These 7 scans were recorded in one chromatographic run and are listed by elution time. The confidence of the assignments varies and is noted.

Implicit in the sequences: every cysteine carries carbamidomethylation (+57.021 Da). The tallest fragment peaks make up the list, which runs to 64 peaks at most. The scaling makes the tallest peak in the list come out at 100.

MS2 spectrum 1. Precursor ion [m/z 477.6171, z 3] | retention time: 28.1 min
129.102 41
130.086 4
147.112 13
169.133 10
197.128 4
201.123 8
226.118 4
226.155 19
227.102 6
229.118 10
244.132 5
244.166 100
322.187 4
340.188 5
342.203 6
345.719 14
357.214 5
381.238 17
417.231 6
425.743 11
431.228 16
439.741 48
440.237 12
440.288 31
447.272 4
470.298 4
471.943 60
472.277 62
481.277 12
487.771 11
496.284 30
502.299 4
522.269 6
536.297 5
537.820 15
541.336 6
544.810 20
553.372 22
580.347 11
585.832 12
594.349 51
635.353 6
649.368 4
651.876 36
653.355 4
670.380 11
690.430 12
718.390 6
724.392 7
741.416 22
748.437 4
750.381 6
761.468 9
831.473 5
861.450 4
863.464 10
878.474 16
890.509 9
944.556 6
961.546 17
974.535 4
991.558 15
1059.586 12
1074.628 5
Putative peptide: KDLLAQ(deam)AHLPVPK
P(correct): 99%
Protein match: Putative ABC transporter-binding protein (FEAC_27220, A0A0D8FQH5)
Protein positions: 172-184
Protein's organism: Ferrimicrobium acidiphilum
Observed mass: 1429.829 Da
Identified fragments:
129.102 41 y1-H2O
130.086 4 y1-NH3
147.112 13 y1
169.133 10 int(PV-CO)
197.128 4 int(PV)
201.123 8 int(DL-CO)
226.118 4 b2-H2O
226.155 19 y2-H2O
227.102 6 b2-NH3
229.118 10 int(DL)
244.132 5 b2
244.166 100 y2
322.187 4 int(AHL)
340.188 5 b3-NH3
342.203 6 int(DLL)
345.719 14 y6^2
357.214 5 b3
381.238 17 y7^2
417.231 6 unassigned
425.743 11 unassigned
431.228 16 b8-NH3^2
439.741 48 b8^2
440.237 12 unassigned
440.288 31 y4
447.272 4 int(HLPV)
470.298 4 b4
471.943 60 precursor-NH3^3
472.277 62 precursor-NH3^3 iso1
481.277 12 y9^2
487.771 11 b9-NH3^2
496.284 30 b9^2
502.299 4 unassigned
522.269 6 unassigned
536.297 5 b10-NH3^2
537.820 15 y10^2
541.336 6 b5
544.810 20 b10^2
553.372 22 y5
580.347 11 unassigned
585.832 12 b11-NH3^2
594.349 51 b11^2
635.353 6 unassigned
649.368 4 unassigned
651.876 36 y12^2
653.355 4 b6-NH3
670.380 11 b6
690.430 12 y6
718.390 6 unassigned
724.392 7 b7-NH3
741.416 22 b7
748.437 4 unassigned
750.381 6 unassigned
761.468 9 y7
831.473 5 unassigned
861.450 4 b8-NH3
863.464 10 unassigned
878.474 16 b8
890.509 9 y8
944.556 6 unassigned
961.546 17 y9
974.535 4 b9-NH3
991.558 15 b9
1059.586 12 unassigned
1074.628 5 y10

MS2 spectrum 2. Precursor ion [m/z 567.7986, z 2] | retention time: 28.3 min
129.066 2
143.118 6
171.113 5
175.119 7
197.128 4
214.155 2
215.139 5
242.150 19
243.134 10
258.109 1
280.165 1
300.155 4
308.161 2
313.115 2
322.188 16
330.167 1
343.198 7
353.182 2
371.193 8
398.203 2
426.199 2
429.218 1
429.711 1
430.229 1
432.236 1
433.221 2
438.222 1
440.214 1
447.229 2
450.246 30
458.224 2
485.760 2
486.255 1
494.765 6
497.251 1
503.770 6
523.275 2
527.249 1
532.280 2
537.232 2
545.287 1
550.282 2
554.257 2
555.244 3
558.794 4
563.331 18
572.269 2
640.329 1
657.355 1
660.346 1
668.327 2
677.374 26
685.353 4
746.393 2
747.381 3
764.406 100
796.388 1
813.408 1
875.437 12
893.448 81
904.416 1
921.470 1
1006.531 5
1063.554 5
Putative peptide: AGLQ(deam)SNIQFR
P(correct): 99%
Protein match: non-specific serine/threonine protein kinase (pknB1, A0A0D8FTE6)
Protein positions: 393-402
Protein's organism: Ferrimicrobium acidiphilum
Observed mass: 1133.583 Da
Identified fragments:
129.066 2 b2
143.118 6 int(GL-CO)
171.113 5 int(GL)
175.119 7 y1
197.128 4 unassigned
214.155 2 a3
215.139 5 int(LQ(deam)-CO)
242.150 19 b3
243.134 10 int(LQ(deam))
258.109 1 unassigned
280.165 1 unassigned
300.155 4 int(GLQ(deam))
308.161 2 unassigned
313.115 2 unassigned
322.188 16 y2
330.167 1 int(LQ(deam)S)
343.198 7 a4
353.182 2 b4-H2O
371.193 8 b4
398.203 2 unassigned
426.199 2 unassigned
429.218 1 unassigned
429.711 1 unassigned
430.229 1 a5
432.236 1 y3-H2O
433.221 2 y3-NH3
438.222 1 y7-H2O^2
440.214 1 b5-H2O
447.229 2 y7^2
450.246 30 y3
458.224 2 b5
485.760 2 unassigned
486.255 1 unassigned
494.765 6 y8-H2O^2
497.251 1 unassigned
503.770 6 y8^2
523.275 2 y9-H2O^2
527.249 1 unassigned
532.280 2 y9^2
537.232 2 unassigned
545.287 1 unassigned
550.282 2 unassigned
554.257 2 b6-H2O
555.244 3 b6-NH3
558.794 4 precursor-H2O^2
563.331 18 y4
572.269 2 b6
640.329 1 unassigned
657.355 1 a7
660.346 1 y5-NH3
668.327 2 b7-NH3
677.374 26 y5
685.353 4 b7
746.393 2 y6-H2O
747.381 3 y6-NH3
764.406 100 y6
796.388 1 b8-NH3
813.408 1 b8
875.437 12 y7-H2O
893.448 81 y7
904.416 1 unassigned
921.470 1 unassigned
1006.531 5 y8
1063.554 5 y9

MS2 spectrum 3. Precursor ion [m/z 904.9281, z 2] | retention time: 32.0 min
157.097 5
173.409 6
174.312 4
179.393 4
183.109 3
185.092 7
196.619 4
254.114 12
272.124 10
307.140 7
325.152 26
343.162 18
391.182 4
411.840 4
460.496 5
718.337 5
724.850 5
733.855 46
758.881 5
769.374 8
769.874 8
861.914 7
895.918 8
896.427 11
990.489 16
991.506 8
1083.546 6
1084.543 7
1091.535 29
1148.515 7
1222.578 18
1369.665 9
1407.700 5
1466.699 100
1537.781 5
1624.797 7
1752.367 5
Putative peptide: SPSAPFMTSTLQQ(deam)EAGR
P(correct): 45%
Other possibilities: SPSAPFMTSTLQ(deam)QEAGR (40%)
The peaks do not settle the modification site.
Protein match: DNA topoisomerase 1 (topA, A0A0D8FUM1)
Protein positions: 285-301
Protein's organism: Ferrimicrobium acidiphilum
Observed mass: 1807.842 Da
Identified fragments for the leading candidate:
157.097 5 a2
173.409 6 unassigned
174.312 4 unassigned
179.393 4 unassigned
183.109 3 unassigned
185.092 7 b2
196.619 4 unassigned
254.114 12 b3-H2O
272.124 10 b3
307.140 7 unassigned
325.152 26 b4-H2O
343.162 18 b4
391.182 4 unassigned
411.840 4 unassigned
460.496 5 unassigned
718.337 5 unassigned
724.850 5 y13-H2O^2
733.855 46 y13^2
758.881 5 unassigned
769.374 8 y14^2
769.874 8 y14^2 iso1
861.914 7 unassigned
895.918 8 precursor-H2O^2
896.427 11 precursor-H2O^2 iso1
990.489 16 y9
991.506 8 unassigned
1083.546 6 unassigned
1084.543 7 unassigned
1091.535 29 y10
1148.515 7 unassigned
1222.578 18 y11
1369.665 9 unassigned
1407.700 5 unassigned
1466.699 100 y13
1537.781 5 unassigned
1624.797 7 unassigned
1752.367 5 unassigned

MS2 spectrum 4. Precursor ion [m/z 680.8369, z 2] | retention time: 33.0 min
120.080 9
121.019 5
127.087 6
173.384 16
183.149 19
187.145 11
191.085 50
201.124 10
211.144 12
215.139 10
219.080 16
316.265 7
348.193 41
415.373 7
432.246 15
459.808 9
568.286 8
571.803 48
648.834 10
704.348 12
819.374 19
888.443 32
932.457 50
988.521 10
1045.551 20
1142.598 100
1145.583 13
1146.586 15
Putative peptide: M(ox)APILDEIAEDK
P(correct): 90%
Protein match: Thioredoxin (trxA2, A0A0D8FT52)
Protein positions: 39-50
Protein's organism: Ferrimicrobium acidiphilum
Observed mass: 1359.659 Da
Identified fragments:
120.080 9 unassigned
121.019 5 unassigned
127.087 6 unassigned
173.384 16 unassigned
183.149 19 int(PI-CO)
187.145 11 unassigned
191.085 50 a2
201.124 10 unassigned
211.144 12 int(PI)
215.139 10 unassigned
219.080 16 b2
316.265 7 unassigned
348.193 41 unassigned
415.373 7 unassigned
432.246 15 unassigned
459.808 9 unassigned
568.286 8 unassigned
571.803 48 y10^2
648.834 10 unassigned
704.348 12 y6
819.374 19 y7
888.443 32 unassigned
932.457 50 y8
988.521 10 unassigned
1045.551 20 y9
1142.598 100 y10
1145.583 13 unassigned
1146.586 15 unassigned

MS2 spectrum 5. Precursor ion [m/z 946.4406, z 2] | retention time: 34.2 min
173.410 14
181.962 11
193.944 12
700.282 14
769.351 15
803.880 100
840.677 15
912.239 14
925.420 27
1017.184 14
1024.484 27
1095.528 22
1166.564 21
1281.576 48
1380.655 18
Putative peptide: VGEPEVDAAVDCVGFEAK
P(correct): 90%
Protein match: Glutathione-independent formaldehyde dehydrogenase (fdhA, A0A0D8FW21)
Protein positions: 260-277
Protein's organism: Ferrimicrobium acidiphilum
Observed mass: 1890.867 Da
Identified fragments:
173.410 14 unassigned
181.962 11 unassigned
193.944 12 unassigned
700.282 14 unassigned
769.351 15 unassigned
803.880 100 y15^2
840.677 15 unassigned
912.239 14 unassigned
925.420 27 y8
1017.184 14 unassigned
1024.484 27 y9
1095.528 22 y10
1166.564 21 y11
1281.576 48 y12
1380.655 18 y13

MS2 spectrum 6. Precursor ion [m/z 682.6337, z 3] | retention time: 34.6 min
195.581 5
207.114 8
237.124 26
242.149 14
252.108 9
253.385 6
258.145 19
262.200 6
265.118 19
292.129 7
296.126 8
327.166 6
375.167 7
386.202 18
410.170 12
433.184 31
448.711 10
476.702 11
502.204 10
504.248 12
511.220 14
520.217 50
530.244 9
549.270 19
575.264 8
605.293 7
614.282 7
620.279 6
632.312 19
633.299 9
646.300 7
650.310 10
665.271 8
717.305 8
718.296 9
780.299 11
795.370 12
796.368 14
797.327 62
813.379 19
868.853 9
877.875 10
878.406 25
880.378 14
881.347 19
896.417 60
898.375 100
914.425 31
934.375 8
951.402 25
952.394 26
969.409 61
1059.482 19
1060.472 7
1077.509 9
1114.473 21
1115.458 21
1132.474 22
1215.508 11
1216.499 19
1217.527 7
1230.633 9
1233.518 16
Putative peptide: SGLQYTYTYATNYSHNY
P(correct): 99%
Protein match: Leucine-specific-binding protein (livK, A0A0D8FQH3)
Protein positions: 289-305
Protein's organism: Ferrimicrobium acidiphilum
Observed mass: 2044.879 Da
Identified fragments:
195.581 5 unassigned
207.114 8 unassigned
237.124 26 int(YT-CO)
242.149 14 int(LQ)
252.108 9 int(HN)
253.385 6 unassigned
258.145 19 b3
262.200 6 unassigned
265.118 19 int(YT)
292.129 7 int(QY)
296.126 8 y2
327.166 6 unassigned
375.167 7 unassigned
386.202 18 b4
410.170 12 unassigned
433.184 31 y3
448.711 10 unassigned
476.702 11 y8-NH3^2
502.204 10 y4-H2O
504.248 12 unassigned
511.220 14 unassigned
520.217 50 y4
530.244 9 unassigned
549.270 19 b5
575.264 8 unassigned
605.293 7 unassigned
614.282 7 unassigned
620.279 6 unassigned
632.312 19 b6-H2O
633.299 9 b6-NH3
646.300 7 unassigned
650.310 10 b6
665.271 8 y5-H2O
717.305 8 unassigned
718.296 9 unassigned
780.299 11 y6-NH3
795.370 12 b7-H2O
796.368 14 unassigned
797.327 62 y6
813.379 19 b7
868.853 9 unassigned
877.875 10 unassigned
878.406 25 unassigned
880.378 14 unassigned
881.347 19 y7-NH3
896.417 60 b8-H2O
898.375 100 y7
914.425 31 b8
934.375 8 unassigned
951.402 25 unassigned
952.394 26 y8-NH3
969.409 61 y8
1059.482 19 b9-H2O
1060.472 7 b9-NH3
1077.509 9 b9
1114.473 21 y9-H2O
1115.458 21 y9-NH3
1132.474 22 y9
1215.508 11 y10-H2O
1216.499 19 y10-NH3
1217.527 7 unassigned
1230.633 9 unassigned
1233.518 16 y10

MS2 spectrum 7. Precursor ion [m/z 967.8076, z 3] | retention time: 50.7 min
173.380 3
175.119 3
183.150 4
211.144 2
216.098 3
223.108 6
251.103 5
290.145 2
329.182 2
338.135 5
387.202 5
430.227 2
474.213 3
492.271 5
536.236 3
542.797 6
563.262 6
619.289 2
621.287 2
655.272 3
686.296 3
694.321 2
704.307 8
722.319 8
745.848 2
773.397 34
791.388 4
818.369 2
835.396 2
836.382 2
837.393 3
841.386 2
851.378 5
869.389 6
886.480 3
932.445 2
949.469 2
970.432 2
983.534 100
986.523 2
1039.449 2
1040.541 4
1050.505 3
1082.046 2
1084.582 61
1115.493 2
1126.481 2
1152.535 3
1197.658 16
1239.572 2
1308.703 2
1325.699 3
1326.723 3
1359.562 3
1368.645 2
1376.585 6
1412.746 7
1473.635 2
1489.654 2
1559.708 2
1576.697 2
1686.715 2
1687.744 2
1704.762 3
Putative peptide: SYSPTWFTYNELSQITPLPIAW(ox)DR
P(correct): 75%
Observed mass: 2900.401 Da
Identified fragments:
173.380 3 unassigned
175.119 3 y1
183.150 4 int(PL-CO)
211.144 2 int(PL)
216.098 3 int(SQ)
223.108 6 a2
251.103 5 b2
290.145 2 y2
329.182 2 int(LSQ)
338.135 5 b3
387.202 5 y6^2
430.227 2 int(SQIT)
474.213 3 y3-H2O
492.271 5 y8^2
536.236 3 b5
542.797 6 y9^2
563.262 6 y4
619.289 2 unassigned
621.287 2 unassigned
655.272 3 unassigned
686.296 3 unassigned
694.321 2 a6
704.307 8 b6-H2O
722.319 8 b6
745.848 2 unassigned
773.397 34 y6
791.388 4 unassigned
818.369 2 unassigned
835.396 2 unassigned
836.382 2 unassigned
837.393 3 unassigned
841.386 2 a7
851.378 5 b7-H2O
869.389 6 b7
886.480 3 y7
932.445 2 unassigned
949.469 2 unassigned
970.432 2 b8
983.534 100 y8
986.523 2 unassigned
1039.449 2 unassigned
1040.541 4 unassigned
1050.505 3 unassigned
1082.046 2 y18-NH3^2
1084.582 61 y9
1115.493 2 b9-H2O
1126.481 2 unassigned
1152.535 3 unassigned
1197.658 16 y10
1239.572 2 unassigned
1308.703 2 y11-NH3
1325.699 3 unassigned
1326.723 3 unassigned
1359.562 3 b11-NH3
1368.645 2 unassigned
1376.585 6 b11
1412.746 7 y12
1473.635 2 unassigned
1489.654 2 b12
1559.708 2 unassigned
1576.697 2 b13
1686.715 2 unassigned
1687.744 2 b14-NH3
1704.762 3 b14

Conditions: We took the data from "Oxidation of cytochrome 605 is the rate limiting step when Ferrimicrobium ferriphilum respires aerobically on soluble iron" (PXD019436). The sample analysed here came from Ferrimicrobium acidiphilum DSM 19497. Experimental condition: strain: DSM 19497; material: cells. Digestion protease: trypsin. Mass spectrometer Orbitrap Fusion, fragmentation HCD.